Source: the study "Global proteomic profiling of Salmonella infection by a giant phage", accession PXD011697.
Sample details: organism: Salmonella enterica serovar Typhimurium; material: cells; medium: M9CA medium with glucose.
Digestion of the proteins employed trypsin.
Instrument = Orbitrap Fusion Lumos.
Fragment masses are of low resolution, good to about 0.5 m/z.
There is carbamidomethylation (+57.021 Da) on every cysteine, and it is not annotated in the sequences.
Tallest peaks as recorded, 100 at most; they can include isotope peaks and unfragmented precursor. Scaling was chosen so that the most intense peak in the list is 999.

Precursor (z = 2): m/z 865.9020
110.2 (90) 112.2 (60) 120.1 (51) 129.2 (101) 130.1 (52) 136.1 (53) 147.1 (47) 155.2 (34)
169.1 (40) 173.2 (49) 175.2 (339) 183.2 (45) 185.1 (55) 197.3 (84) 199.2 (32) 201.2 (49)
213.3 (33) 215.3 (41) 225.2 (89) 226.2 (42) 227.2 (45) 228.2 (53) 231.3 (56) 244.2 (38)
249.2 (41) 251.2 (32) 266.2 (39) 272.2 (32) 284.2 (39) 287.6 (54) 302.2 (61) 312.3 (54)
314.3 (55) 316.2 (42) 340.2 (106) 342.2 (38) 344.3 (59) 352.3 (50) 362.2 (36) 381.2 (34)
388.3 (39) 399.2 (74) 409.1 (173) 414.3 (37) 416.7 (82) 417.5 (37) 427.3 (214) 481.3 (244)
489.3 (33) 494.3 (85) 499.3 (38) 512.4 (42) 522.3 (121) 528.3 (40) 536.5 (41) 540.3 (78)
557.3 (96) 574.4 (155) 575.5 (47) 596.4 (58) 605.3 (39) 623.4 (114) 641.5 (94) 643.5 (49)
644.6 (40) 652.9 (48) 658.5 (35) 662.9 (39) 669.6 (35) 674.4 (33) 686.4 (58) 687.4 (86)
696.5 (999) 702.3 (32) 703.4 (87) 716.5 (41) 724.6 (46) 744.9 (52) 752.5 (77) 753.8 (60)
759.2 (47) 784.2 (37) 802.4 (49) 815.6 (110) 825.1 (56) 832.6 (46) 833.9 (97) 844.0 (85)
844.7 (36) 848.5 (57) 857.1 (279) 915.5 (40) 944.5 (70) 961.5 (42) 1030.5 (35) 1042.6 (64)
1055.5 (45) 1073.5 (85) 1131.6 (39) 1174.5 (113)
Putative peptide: (pyro)-QIDSLTEEEEGWRR - high
Modifications: cyclisation to pyroglutamate on the N-terminus | Share of listed intensity explained: 54% | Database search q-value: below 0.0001 | Order taken from the database: G11-R13
Peak labels:
mz,ion
112.2,b1
175.2,y1
197.3,a2
225.2,b2
312.3,a3
314.3,y2-NH3
340.2,b3
399.2,a4
409.1,b4-H2O
427.3,b4
481.3,y7++
512.4,a5
522.3,b5-H2O
540.3,b5
557.3,y4-NH3
574.4,y4
575.5,y4 isotope
623.4,b6-H2O
641.5,b6
686.4,y5-NH3
687.4,y11-H2O++
696.5,y11++
703.4,y5
832.6,y6
857.1,p-H2O++
944.5,y7-NH3
961.5,y7
1073.5,y8-NH3
1174.5,y9-NH3